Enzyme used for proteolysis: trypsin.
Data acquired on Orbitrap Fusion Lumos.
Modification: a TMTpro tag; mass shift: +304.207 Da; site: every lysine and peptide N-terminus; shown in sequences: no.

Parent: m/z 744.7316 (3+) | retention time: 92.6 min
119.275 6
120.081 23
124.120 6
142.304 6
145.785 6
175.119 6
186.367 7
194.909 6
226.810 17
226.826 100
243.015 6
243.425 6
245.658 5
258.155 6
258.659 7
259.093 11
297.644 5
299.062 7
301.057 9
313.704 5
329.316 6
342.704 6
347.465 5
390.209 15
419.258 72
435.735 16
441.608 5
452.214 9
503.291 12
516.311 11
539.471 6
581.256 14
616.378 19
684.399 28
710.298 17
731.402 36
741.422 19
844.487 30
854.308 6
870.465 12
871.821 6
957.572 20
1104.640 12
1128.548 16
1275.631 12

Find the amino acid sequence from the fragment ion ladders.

The 3+ precursor ion, m/z 744.7316, has neutral mass 2231.173 Da.

The y ions, taken from the C-terminus, build up from water plus a proton (19.018):
y1 175.119: +156.101 = R
y3 390.209: +215.090 = a gap, perhaps N + T, or Q + S
y4 503.291: +113.082 = L/I
y5 616.378: +113.087 = L/I
y6 731.402: +115.024 = D
y7 844.487: +113.085 = L/I
y8 957.572: +113.085 = L/I
y9 1104.640: +147.068 = F
Remainder from the last y ion to MH+: 1127.54 = unidentified residues

b series read N-terminus first; origin at a proton (1.007):
b1 419.258: +418.251 = N with the terminal +304.21
b2 516.311: +97.053 = P
b4 684.399: +168.088 = a gap, perhaps A + P
b5 741.422: +57.023 = G
b6 870.465: +129.043 = E
b8 1128.548: +258.083 = a mass that would fit E + E

Combined: NP<gap 168.088>GE<gap 258.083>FLLDLL<gap 215.090>R. These steps give only the mass of each gap. Mass does not tell L from I, so L stands for either.

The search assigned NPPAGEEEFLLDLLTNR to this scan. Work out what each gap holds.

The gap of 168.088 is PA, calculated 168.090.
The gap of 258.083 is EE, calculated 258.085.
The gap of 215.090 is TN, calculated 215.091.
Its calculated mass is 2231.176 Da, and the precursor gives 2231.173.

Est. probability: 99%
Ions assigned: immonium F 120.081; y1 175.119; int(EE) 259.093; y3 390.209; b1 419.258; int(PPAGE) 452.214; y4 503.291; b2 516.311; int(PPAGEE) 581.256; y5 616.378; b4 684.399; y6 731.402; b5 741.422; y7 844.487; b6 870.465; y8 957.572; y9 1104.640; b8 1128.548